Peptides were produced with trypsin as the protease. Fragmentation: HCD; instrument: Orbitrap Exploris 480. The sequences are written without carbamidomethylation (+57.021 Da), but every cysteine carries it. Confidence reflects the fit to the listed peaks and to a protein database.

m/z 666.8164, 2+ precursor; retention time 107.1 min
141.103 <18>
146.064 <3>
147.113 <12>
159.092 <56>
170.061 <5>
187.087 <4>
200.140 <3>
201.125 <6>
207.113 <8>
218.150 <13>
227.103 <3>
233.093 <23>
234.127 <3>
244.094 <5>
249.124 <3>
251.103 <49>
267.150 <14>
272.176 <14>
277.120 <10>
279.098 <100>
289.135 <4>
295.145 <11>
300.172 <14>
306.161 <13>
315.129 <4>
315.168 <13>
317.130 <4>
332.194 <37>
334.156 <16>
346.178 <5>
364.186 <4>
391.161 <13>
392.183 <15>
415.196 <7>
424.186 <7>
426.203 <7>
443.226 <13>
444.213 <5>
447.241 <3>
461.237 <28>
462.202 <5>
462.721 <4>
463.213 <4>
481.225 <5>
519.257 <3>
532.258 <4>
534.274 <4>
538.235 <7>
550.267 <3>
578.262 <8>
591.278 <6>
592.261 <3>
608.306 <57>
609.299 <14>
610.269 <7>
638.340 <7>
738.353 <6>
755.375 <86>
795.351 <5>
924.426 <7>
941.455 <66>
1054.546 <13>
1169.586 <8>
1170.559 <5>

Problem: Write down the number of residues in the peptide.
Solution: Residues: 10.

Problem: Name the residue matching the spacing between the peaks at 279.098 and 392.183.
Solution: For a gap of 113.085, the match is leucine or isoleucine (L/I), with residue mass 113.084.

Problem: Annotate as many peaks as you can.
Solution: {"147.113": "y1", "218.150": "y2", "332.194": "y3", "461.237": "y4", "608.306": "y5", "755.375": "y6", "941.455": "y7", "1054.546": "y8", "279.098": "b2", "392.183": "b3", "578.262": "b4", "200.140": "y2-H2O", "201.125": "y2-NH3", "315.168": "y3-NH3", "443.226": "y4-H2O", "444.213": "y4-NH3", "591.278": "y5-NH3", "738.353": "y6-NH3", "924.426": "y7-NH3", "462.721": "y7-NH3++", "519.257": "y8-NH3++", "251.103": "a2", "364.186": "a3", "550.267": "a4", "244.094": "int EN", "249.124": "int FE-CO", "267.150": "int FF-CO", "272.176": "int IW-CO", "277.120": "int FE", "295.145": "int FF", "300.172": "int IW", "306.161": "int WF-CO", "315.129": "int ENA", "334.156": "int WF", "391.161": "int FEN", "415.196": "int DIW", "424.186": "int FFE", "447.241": "int IWF", "462.202": "int FENA", "481.225": "int WFF", "538.235": "int FFEN", "610.269": "int WFFE", "159.092": "immonium W"}

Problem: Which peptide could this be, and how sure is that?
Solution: YDIWFFENAK (99%)

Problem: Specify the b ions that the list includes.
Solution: b2, b3 and b4.

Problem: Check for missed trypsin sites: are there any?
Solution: No, none.

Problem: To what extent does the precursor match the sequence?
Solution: The computed m/z is 666.8166; the error is therefore -0.3 ppm.

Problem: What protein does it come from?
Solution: Uncharacterized protein (A0A8R1WG29), residues 190 to 199 (not unique: other genes encoding it, 1).